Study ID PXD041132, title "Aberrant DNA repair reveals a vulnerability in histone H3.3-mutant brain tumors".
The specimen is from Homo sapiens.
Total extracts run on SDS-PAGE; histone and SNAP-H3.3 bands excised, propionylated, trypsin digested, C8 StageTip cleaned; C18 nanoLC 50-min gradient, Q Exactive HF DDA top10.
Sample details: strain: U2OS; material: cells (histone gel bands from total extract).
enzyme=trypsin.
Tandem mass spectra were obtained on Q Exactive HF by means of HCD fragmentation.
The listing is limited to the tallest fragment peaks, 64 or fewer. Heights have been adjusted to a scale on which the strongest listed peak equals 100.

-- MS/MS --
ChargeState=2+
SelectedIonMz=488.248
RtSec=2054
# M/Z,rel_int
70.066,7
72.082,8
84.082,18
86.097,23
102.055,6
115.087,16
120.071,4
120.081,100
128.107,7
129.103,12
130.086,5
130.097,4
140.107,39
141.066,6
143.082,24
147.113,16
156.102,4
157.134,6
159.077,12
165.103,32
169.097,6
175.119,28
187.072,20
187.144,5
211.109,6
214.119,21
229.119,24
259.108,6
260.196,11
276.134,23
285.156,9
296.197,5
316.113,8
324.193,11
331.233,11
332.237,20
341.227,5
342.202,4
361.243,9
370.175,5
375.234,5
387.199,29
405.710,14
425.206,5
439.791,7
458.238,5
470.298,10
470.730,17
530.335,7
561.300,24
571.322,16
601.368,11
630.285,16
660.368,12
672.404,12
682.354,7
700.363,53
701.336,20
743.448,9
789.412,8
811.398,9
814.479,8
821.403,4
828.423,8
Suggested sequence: FQEK(prop)PDR (0.90)
Mods: propionylation on K4 | Formula: C43H66N12O14 | Calculated mass: 974.4821 Da | Matched intensity: 35% | From protein: Secernin-1 (SCRN1, Q12765) | Position in protein: 337-343 | Species: Homo sapiens
Peak annotations: 70.07 = imm. P | 102.06 = imm. E | 120.08 = imm. F | 175.12 = y1 | 259.11 = b2-NH3 | 276.13 = b2 | 370.18 = y3-NH3 | 387.20 = y3 | 405.71 = y6-H2O^2 | 571.32 = y4 | 682.35 = y5-H2O | 700.36 = y5 | 811.40 = y6-NH3 | 828.42 = y6